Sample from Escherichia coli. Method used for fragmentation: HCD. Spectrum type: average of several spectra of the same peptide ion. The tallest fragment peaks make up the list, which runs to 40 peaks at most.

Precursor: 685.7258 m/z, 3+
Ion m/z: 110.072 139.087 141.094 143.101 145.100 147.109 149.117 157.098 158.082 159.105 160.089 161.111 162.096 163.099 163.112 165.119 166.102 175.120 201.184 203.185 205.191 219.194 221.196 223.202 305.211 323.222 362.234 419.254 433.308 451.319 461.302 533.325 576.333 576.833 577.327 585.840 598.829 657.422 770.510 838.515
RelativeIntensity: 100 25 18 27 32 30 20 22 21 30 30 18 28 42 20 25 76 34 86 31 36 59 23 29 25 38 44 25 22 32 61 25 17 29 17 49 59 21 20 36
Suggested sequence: [iTRAQ8plex]-GVPVILHTDHC[Carbamidomethyl]AK[iTRAQ8plex]
Certainty: very likely, 90%
PTMs: an iTRAQ 8-plex tag on the N-terminus, carbamidomethylation on C11 and an iTRAQ 8-plex tag on K13; Elemental formula: C77[13C]14H151N25[15N]2O24S; Calculated monoisotopic mass: 2054.1556 Da; Matched intensity: 24%; Cleavages seen: 5 of 12; Order taken from the database: P3-V4, L6-A12
Assigned peaks:
mz,ion
110.072,Imm-H
305.211,whole tag
362.234,b1
433.308,a2
451.319,y1
461.302,b2
657.422,b4
770.510,b5